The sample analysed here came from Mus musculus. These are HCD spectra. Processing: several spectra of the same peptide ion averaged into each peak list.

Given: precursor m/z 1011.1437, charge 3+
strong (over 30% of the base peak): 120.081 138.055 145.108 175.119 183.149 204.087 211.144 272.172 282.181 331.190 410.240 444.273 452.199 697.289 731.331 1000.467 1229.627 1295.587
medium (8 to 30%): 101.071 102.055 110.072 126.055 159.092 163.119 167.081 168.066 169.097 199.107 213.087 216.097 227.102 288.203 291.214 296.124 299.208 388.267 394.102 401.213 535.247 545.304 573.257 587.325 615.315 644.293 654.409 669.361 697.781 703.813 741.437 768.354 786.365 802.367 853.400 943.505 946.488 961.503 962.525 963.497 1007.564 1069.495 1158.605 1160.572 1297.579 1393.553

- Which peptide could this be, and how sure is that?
  1. [iTRAQ4plex]-WIPLSSDSQAPLAQPES[Phospho]PTASAGDEPR - near certain, 98%

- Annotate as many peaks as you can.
  175.12	y1
272.17	y2
401.21	y3
573.26	y5
644.29	y6
731.33	y7
802.37	y8
452.20	y9^2
1000.47	y10
1393.55	y13
697.29	y13^2
331.19	b1
444.27	b2
654.41	b4
741.44	b5
943.51	b7
1158.61	b9
1229.63	b10
1069.50	y11-H3PO4
535.25	y11-H3PO4^2
1295.59	y13-H3PO4
169.10	AP internal
183.15	IP-CO internal
199.11	PT internal
211.14	IP internal
216.10	SQ internal
227.10	PE internal
282.18	APL internal
394.10	PES[Phospho] internal
410.24	QAPL internal
101.07	imm(Q)
102.06	imm(E)
159.09	imm(W)
145.11	whole tag
697.78	y13^2 M+1

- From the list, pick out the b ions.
  b1, b2, b4, b5, b7, b9 and b10.

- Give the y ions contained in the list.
  y1, y2, y3, y5, y6, y7, y8, y9, y10 and y13.

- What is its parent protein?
  OTU domain-containing protein 7B (Otud7b, B2RUR8), residues 433 to 459.

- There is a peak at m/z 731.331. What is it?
  The peak at m/z 731.331 comes from y7, that is, the last 7 residues (SAGDEPR), charge 1+.